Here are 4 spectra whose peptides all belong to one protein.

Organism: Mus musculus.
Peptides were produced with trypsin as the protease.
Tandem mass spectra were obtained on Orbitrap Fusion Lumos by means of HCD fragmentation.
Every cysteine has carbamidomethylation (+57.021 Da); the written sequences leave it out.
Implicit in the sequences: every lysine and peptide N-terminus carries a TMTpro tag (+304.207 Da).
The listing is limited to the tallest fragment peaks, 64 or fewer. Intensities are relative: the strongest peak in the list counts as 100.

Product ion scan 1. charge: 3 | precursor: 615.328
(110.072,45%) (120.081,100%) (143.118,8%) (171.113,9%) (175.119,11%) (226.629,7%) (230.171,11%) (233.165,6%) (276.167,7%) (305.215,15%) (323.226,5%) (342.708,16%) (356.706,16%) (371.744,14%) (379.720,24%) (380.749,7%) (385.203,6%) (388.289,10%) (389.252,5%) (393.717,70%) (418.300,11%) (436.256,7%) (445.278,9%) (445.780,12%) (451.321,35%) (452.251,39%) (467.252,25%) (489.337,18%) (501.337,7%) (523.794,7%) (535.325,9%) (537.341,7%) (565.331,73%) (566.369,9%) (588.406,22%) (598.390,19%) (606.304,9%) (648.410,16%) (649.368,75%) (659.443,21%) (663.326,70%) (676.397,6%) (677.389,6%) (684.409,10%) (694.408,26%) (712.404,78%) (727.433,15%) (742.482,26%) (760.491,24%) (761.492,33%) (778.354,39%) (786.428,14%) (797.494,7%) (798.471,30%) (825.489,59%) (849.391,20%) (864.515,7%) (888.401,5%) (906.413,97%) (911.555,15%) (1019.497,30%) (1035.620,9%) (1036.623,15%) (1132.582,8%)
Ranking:
1) M(+15.99)LFLLGADGGCITR | 99%
Fragment ions: y1 175.119, y2 276.167, y3 389.252, y5 606.304, y6 663.326, y7 778.354, y8 849.391, y9 906.413, y10 1019.497, y11 1132.582, b1 452.251, b2 565.331, b3 712.404, b4 825.489, y9-H2O 888.401, b2-CH4SO 501.337, b3-CH4SO 648.410, b4-CH4SO 761.492, a2 537.341, a3 684.409, a4 797.494, LG-CO internal 143.118, LG internal 171.113, F immonium 120.081, tag ion 305.215
Likely interfering peptide: LAVATFAGIENK [z=3] - y1 451.321, b2 489.337, b3 588.406, b4 659.443, y3 694.408, b5 760.491, y5 864.515, b8 1035.620

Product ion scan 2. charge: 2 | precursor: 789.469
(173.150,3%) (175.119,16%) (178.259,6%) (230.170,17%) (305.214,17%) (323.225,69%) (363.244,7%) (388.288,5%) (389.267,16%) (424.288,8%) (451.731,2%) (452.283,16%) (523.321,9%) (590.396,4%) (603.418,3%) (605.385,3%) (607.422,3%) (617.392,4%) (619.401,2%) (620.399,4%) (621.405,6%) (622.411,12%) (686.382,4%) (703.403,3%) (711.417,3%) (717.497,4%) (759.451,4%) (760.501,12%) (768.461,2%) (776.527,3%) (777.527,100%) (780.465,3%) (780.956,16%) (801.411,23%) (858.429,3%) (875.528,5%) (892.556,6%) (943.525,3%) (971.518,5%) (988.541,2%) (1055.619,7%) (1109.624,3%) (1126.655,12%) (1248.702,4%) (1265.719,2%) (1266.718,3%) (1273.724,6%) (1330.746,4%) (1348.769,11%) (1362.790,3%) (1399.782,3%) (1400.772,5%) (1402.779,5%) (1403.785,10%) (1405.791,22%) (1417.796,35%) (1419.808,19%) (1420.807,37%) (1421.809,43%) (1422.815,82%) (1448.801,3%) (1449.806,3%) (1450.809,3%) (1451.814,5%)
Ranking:
1) FAYDGLKR | 99%
Fragment ions: y1 175.119, y2 607.422, y4 777.527, y4++ 389.267, y5 892.556, y6 1055.619, y7 1126.655, b1 452.283, b2 523.321, b3 686.382, b4 801.411, b5 858.429, b6 971.518, y2-NH3 590.396, y4-NH3 760.501, y5-NH3 875.528, y7-NH3 1109.624, a1 424.288, a6 943.525, p-H2O++ 780.465, p-NH3++ 780.956, GLK internal 603.418, tag ion 305.214

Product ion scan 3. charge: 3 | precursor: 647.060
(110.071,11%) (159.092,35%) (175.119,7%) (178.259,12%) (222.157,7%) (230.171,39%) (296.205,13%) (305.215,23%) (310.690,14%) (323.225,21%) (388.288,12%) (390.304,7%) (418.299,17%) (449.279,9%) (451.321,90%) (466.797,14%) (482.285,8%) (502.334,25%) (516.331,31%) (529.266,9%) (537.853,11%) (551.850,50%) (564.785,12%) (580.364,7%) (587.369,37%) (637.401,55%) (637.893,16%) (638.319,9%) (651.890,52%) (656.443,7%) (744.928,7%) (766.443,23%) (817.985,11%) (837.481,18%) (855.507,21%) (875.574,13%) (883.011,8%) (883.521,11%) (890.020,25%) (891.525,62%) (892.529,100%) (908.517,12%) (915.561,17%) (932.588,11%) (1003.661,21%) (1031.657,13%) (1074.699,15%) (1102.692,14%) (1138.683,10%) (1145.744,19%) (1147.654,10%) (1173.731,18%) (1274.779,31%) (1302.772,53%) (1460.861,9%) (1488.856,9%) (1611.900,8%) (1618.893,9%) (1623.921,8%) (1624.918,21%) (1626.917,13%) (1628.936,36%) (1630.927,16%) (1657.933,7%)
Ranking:
1) IRVTTGVAAEWK | 99%
Fragment ions: y1 451.321, y2 637.401, y3 766.443, y4 837.481, y5 908.517, b1 418.299, b6 932.588, b6++ 466.797, b7 1031.657, b7++ 516.331, b8 1102.692, b8++ 551.850, b9 1173.731, b9++ 587.369, b10 1302.772, b10++ 651.890, b11 1488.856, b11++ 744.928, y2-NH3++ 310.690, y8-H2O 1147.654, b3-NH3 656.443, b6-NH3 915.561, a1 390.304, a7 1003.661, a8 1074.699, a10 1274.779, a11 1460.861, W immonium 159.092, tag ion 305.215

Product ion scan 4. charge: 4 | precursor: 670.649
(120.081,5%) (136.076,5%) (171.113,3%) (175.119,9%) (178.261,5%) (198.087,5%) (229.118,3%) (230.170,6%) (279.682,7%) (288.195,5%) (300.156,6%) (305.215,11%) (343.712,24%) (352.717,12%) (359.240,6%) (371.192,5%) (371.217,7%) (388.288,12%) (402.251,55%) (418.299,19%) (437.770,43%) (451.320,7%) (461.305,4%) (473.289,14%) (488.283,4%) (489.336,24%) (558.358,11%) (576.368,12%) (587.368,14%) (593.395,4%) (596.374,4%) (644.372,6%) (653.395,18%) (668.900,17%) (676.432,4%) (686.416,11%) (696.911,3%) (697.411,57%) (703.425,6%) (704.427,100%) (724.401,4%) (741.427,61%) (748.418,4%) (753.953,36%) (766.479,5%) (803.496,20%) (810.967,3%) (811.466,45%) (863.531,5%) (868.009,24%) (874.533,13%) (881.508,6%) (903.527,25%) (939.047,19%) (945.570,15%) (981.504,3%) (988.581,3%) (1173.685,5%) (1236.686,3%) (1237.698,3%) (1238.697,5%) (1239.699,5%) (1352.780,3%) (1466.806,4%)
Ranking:
1) IASQVAALDLGYKPGVEAIR | 99%
Fragment ions: y1 175.119, y3 359.240, y4 488.283, y6 644.372, y7 741.427, y7++ 371.217, y8++ 587.368, y9++ 668.900, y10++ 697.411, y11++ 753.953, y12++ 811.466, y13++ 868.009, y14++ 903.527, y15++ 939.047, y16++ 988.581, b1 418.299, b2 489.336, b3 576.368, b4 704.427, b5 803.496, b6 874.533, b7 945.570, b9 1173.685, y7-NH3 724.401, b3-H2O 558.358, b4-H2O 686.416, a4 676.432, VA internal 171.113, LD internal 229.118, ALD internal 300.156, AALD internal 371.192, YK internal 596.374, GYK internal 653.395, LGYK internal 766.479, Y immonium 136.076, tag ion 305.215

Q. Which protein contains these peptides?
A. NADH-ubiquinone oxidoreductase 75 kDa subunit, mitochondrial (Ndufs1, Q91VD9).

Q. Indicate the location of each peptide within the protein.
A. FAYDGLKR (292-299), IRVTTGVAAEWK (500-511), IASQVAALDLGYKPGVEAIR (519-538), MLFLLGADGGCITR (544-557).

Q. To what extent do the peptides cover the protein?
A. They account for 54 of the protein's 727 residues (7%).